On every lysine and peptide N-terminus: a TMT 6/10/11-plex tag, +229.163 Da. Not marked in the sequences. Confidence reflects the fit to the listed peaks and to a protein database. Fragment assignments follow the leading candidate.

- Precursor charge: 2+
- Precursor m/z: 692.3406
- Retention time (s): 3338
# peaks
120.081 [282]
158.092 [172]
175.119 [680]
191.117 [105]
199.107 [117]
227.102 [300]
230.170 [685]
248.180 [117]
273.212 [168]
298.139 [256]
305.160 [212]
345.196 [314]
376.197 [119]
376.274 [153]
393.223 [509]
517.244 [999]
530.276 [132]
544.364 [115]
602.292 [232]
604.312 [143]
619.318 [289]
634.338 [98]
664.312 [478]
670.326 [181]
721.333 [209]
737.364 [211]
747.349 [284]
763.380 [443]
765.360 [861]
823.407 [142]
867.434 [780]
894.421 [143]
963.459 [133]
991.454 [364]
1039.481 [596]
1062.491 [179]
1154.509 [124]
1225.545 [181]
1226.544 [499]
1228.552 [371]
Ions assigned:
ion	m/z
Imm-F	120.081
y1-NH3	158.092
y1	175.119
internal TP	199.107
internal PE	227.102
tag ion	230.170
internal PEA	298.139
y2-NH3	305.160
b1	345.196
y3-NH3	376.197
y3	393.223
b3	517.244
y5-NH3	602.292
y5	619.318
b4	664.312
a5	737.364
b5-H2O	747.349
b5	765.360
y7	867.434
a7	963.459
b7	991.454
y9	1039.481
b8	1062.491
Candidate: DGDFTPEAFR (99%)
Chemical formula: C59[13C]4H91N14[15N]O20
Theoretical neutral mass: 1382.6669 Da
Explained intensity: 73%
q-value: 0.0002
Protein: Eukaryotic translation initiation factor 3 subunit H (eIF3h, Q9U9Q4)
Position in protein: 160-169
Taxon: Drosophila melanogaster
Precursor neutral mass: 1382.667 Da

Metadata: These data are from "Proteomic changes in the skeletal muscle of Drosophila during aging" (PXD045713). Sample from Drosophila melanogaster. Sample conditions: run type: fraction series; strain: w1118; material: thorax (skeletal muscle), male; mixed conditions: age 1 week and 8 weeks; fraction: 5. The proteins had been digested by trypsin. Instrument and fragmentation method: Orbitrap Fusion, HCD.